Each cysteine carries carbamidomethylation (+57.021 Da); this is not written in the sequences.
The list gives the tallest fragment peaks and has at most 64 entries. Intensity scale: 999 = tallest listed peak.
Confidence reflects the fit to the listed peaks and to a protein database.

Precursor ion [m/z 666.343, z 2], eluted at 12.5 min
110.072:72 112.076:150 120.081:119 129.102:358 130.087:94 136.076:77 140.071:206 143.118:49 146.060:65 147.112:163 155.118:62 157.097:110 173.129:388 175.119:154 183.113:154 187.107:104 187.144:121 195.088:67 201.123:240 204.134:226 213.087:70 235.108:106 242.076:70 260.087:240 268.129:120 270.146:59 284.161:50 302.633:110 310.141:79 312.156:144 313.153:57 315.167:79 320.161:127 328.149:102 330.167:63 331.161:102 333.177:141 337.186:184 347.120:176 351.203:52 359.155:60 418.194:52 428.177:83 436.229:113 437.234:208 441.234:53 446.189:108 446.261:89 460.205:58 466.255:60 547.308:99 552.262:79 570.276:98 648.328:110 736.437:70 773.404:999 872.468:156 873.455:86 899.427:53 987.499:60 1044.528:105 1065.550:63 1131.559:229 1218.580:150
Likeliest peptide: ISSGDVPETIEGK
Certainty: 99%
Modifications: none
Monoisotopic mass: 1330.6616 Da
Neutral mass: 1330.671 Da
Order not fixed by the main ion series: P7-E8
Assigned peaks:
- 147.112: y1
- 204.134: y2
- 333.177: y3
- 446.261: y4
- 547.308: y5
- 773.404: y7
- 872.468: y8
- 987.499: y9
- 1044.528: y10
- 1131.559: y11
- 1218.580: y12
- 201.123: b2
- 460.205: b5
- 129.102: y1-H2O
- 130.087: y1-NH3
- 187.107: y2-NH3
- 315.167: y3-H2O
- 330.167: y6-NH3 2+
- 183.113: b2-H2O
- 270.146: b3-H2O
- 173.129: a2
- 242.076: internal SGD-H2O
- 260.087: internal SGD
- 310.141: internal PET-H2O
- 312.156: internal DVP
- 328.149: internal PET
- 347.120: internal SSGD
- 359.155: internal SGDV
- 441.234: internal PETI
- 570.276: internal PETIE

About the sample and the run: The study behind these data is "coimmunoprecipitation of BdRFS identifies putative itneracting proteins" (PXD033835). Origin (species): Brachypodium distachyon. Co-IP eluates run briefly on 12.5% SDS-PAGE, excised as single band, reduced, alkylated, in-gel trypsin digested; nanoLC on C18 PepMap 25 cm, 30 min gradient; Q Exactive HF-X top-15 DDA with HCD. The proteins underwent trypsin digestion. Peptide fragmentation: HCD.